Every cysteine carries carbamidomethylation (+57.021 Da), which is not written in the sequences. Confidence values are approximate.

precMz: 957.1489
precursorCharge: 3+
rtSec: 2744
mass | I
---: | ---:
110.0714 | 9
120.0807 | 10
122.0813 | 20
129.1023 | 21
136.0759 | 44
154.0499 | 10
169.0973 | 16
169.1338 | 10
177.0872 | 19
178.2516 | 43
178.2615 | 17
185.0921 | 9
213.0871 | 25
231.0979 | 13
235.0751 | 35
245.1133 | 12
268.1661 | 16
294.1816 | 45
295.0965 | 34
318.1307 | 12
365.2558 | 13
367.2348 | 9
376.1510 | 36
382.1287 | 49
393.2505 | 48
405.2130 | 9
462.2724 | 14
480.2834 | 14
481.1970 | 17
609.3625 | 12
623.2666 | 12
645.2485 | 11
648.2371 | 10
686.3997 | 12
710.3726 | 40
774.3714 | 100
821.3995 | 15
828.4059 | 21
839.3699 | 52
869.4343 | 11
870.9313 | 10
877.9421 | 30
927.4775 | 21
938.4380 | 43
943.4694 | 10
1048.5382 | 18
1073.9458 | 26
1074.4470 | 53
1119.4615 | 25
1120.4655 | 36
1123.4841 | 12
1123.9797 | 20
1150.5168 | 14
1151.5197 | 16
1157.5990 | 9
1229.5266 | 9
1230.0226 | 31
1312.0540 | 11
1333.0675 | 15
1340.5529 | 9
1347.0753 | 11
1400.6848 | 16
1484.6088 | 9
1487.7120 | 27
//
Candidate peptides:
  LPTRAFGPSETNESPAVVLEPPVVSM[Oxidation]E (probable, 90%)
Elemental formula: C126H201N31O43S | Mass error: +1.2 ppm | Matched intensity: 42% | From protein: Protein SON (SON, P18583) | Observed mass: 2868.425 Da | Order not fixed by the main ion series: L1-F6, G7-T11, N12-E13, P15-A16, L19-E20, P21-V23, M26-E27
Annotation: 120.0807 [imm(F)]; 231.0979 [y2-CH4SO]; 268.1661 [int PAV]; 294.1816 [b3-H2O]; 295.0965 [y2]; 318.1307 [y3-CH4SO]; 367.2348 [int PAVV]; 382.1287 [y3]; 393.2505 [int PPVV]; 480.2834 [int PPVVS]; 481.1970 [y4]; 609.3625 [int PAVVLE]; 686.3997 [b6]; 710.3726 [y7-CH4SO]; 774.3714 [y7]; 828.4059 [b16 2+]; 869.4343 [b17-NH3 2+]; 877.9421 [b17 2+]; 927.4775 [b18 2+]; 1048.5382 [b20 2+]; 1157.5990 [b11]; 1400.6848 [b13]; 1487.7120 [b14]

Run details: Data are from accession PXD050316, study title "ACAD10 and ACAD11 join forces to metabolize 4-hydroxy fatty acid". The sample derives from Homo sapiens. Experimental condition: material: cell lysate affinity pull-down; extract: anti-HA pull-down. Protein cleavage by Glu-C. These are HCD spectra acquired on Orbitrap Fusion Lumos.